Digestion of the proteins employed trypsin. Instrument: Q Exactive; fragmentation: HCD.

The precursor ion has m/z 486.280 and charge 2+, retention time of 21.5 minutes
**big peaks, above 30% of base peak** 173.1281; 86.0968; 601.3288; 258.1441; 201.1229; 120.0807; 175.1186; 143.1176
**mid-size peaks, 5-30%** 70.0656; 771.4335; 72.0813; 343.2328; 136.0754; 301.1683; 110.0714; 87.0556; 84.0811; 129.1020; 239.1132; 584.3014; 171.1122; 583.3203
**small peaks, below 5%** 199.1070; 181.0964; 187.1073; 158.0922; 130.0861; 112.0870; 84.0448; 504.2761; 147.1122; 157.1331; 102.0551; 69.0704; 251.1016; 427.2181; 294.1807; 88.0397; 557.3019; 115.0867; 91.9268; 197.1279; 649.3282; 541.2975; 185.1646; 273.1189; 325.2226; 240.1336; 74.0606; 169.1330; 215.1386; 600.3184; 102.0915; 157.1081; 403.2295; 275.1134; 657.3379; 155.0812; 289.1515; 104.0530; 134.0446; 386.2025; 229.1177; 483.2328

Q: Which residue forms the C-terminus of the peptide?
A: Residue: arginine (R).

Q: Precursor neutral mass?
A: Computed: 970.545 Da. Method: (m/z − 1.00728) × 2.

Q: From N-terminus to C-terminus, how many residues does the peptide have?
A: The peptide is 9 residues long.

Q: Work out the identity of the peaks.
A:
- 175.12: y1 +R
- 403.23: y3 +LD
- 504.28: y4 +T
- 601.33: y5 +P
- 301.17: y5^2
- 771.43: y7 +GI
- 201.12: b2 +SL
- 258.14: b3 +G
- 157.11: y1-H2O
- 158.09: y1-NH3
- 273.12: y2-NH3
- 386.20: y3-NH3
- 583.32: y5-H2O
- 584.30: y5-NH3
- 240.13: b3-H2O
- 173.13: a2
- 143.12: LG-CO internal
- 171.11: LG internal
- 181.10: PT-H2O internal
- 197.13: TL-H2O internal
- 199.11: PT internal
- 215.14: TL internal
- 229.12: LD internal
- 427.22: PTLD internal
- 70.07: immonium P
- 74.06: immonium T
- 86.10: immonium L/I
- 88.04: immonium D
- 112.09: immonium R-NH3

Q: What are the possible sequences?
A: SLGIPTLDR
Conf.: 0.99
Could also be: none in contention